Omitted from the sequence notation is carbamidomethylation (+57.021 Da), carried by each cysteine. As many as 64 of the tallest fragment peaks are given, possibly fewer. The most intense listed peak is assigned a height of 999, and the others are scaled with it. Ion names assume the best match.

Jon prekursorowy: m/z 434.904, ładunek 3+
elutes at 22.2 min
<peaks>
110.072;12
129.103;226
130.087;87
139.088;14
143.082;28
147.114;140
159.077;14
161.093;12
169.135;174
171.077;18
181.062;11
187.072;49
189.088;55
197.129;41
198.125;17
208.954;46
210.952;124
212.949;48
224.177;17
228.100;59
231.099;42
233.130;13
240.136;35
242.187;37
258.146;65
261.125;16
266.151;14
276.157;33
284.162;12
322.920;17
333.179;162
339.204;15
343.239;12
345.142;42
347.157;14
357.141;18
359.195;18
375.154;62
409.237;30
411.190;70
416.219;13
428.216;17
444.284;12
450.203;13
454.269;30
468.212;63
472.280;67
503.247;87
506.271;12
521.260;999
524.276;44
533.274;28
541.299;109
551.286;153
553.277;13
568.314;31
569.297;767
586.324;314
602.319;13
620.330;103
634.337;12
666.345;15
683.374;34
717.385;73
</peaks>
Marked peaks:
* 147.114 = y1
* 276.157 = y2
* 333.179 = y3
* 521.260 = y5
* 620.330 = y6
* 717.385 = y7
* 359.195 = y7++
* 416.219 = y8++
* 242.187 = b2
* 343.239 = b3
* 472.280 = b4
* 586.324 = b5
* 683.374 = b6
* 129.103 = y1-H2O
* 130.087 = y1-NH3
* 258.146 = y2-H2O
* 503.247 = y5-H2O
* 602.319 = y6-H2O
* 224.177 = b2-H2O
* 454.269 = b4-H2O
* 568.314 = b5-H2O
* 569.297 = b5-NH3
* 666.345 = b6-NH3
* 444.284 = a4
* 159.077 = internal-TG
* 161.093 = internal-ST-CO
* 169.135 = internal-PV-CO
* 171.077 = internal-ST-H2O
* 187.072 = internal-GE
* 189.088 = internal-ST
* 197.129 = internal-PV
* 231.099 = internal-TE
* 266.151 = internal-PVS-H2O
* 284.162 = internal-PVS
* 345.142 = internal-TEN
* 375.154 = internal-STGE
Potential peptides:
1. KITENPVSTGEK (confidence 99%)
Modified residues: none; Intensity explained: 79%; Precursor neutral mass: 1301.690 Da; Order not fixed by the main ion series: K1-I2, S8-T9

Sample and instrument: The sample is from Homo sapiens. Method used for fragmentation: HCD.